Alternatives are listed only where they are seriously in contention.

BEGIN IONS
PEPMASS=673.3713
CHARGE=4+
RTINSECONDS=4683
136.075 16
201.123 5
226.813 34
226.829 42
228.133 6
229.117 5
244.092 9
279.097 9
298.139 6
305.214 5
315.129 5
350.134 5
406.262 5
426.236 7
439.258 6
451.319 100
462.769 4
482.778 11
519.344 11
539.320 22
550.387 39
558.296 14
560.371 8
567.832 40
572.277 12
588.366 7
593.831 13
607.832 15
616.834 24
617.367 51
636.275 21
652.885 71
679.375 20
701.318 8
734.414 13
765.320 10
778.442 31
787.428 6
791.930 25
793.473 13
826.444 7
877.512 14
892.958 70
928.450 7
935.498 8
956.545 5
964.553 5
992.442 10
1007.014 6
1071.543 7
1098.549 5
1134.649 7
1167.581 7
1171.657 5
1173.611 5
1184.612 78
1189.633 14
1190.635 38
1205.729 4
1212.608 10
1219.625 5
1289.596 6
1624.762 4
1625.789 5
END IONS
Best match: [TMTpro]-RNEFIIGVAYDSDIDQVK[TMTpro]
Certainty: 99%
Mods: a TMTpro tag on the N-terminus and a TMTpro tag on K18; Calculated mass: 2689.4572 Da; Matched intensity: 52%; Bond coverage: 14 of 17; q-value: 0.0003; Neutral mass: 2689.456 Da; Order not fixed by the main ion series: N2-F4, S12-D13
Ion assignments: {"imm Y": 136.075, "internal DI-CO": 201.123, "internal QV": 228.133, "internal DI": 229.117, "internal NE": 244.092, "internal YD": 279.097, "whole tag": 305.214, "internal AYD": 350.134, "b4++": 426.236, "y1": 451.319, "b5++": 482.778, "b6++": 539.320, "y2": 550.387, "y17++++": 558.296, "b7++": 567.832, "b8++": 617.367, "b9++": 652.885, "b10++": 734.414, "b11++": 791.930, "y4": 793.473, "b12-H2O++": 826.444, "b13++": 892.958, "b5": 964.553, "b15++": 1007.014, "b7": 1134.649}

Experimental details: enzyme=trypsin. Which instrument? Orbitrap Fusion Lumos.